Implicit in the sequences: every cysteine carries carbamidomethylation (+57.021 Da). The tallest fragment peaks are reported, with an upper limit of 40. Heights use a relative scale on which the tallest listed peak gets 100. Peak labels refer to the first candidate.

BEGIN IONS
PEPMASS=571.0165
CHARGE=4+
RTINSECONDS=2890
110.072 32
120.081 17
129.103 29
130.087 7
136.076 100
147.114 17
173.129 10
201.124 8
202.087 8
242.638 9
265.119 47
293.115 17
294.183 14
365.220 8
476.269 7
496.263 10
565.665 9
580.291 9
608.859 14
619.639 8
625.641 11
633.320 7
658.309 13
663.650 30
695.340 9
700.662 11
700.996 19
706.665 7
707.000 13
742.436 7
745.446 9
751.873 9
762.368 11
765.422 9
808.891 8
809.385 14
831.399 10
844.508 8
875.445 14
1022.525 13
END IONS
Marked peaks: 147.114 (y1 +K); 294.183 (y2 +F); 365.220 (y3 +A); 496.263 (y4 +M); 633.320 (y5 +H); 762.368 (y6 +E); 875.445 (y7 +L); 1022.525 (y8 +F); 580.291 (y9 2+ +H); 751.873 (y13 2+); 809.385 (y14 2+ +N[+0.9840]); 625.641 (y16 3+ +EK); 663.650 (y17 3+ +N); 706.665 (y18 3+ +E); 293.115 (b2 +YE); 129.103 (y1-H2O); 130.087 (y1-NH3); 265.119 (a2); 110.072 (imm(H)); 120.081 (imm(F)); 136.076 (imm(Y)); 707.000 (y18 3+ 13C)
Interpretation: YENEKN[+0.9840]NGTAHFLEHMAFK [35%]; YEN[+0.9840]EKNNGTAHFLEHMAFK [35%]; YENEKNN[+0.9840]GTAHFLEHMAFK [30%]
Positional isomers that this scan does not fully resolve.
Source protein: Mitochondrial-processing peptidase subunit beta (PMPCB, O75439)
Organism: Homo sapiens
Neutral mass: 2280.037 Da

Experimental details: The sample analysed here came from Homo sapiens. The enzyme used for digestion was trypsin. Fragmentation | HCD.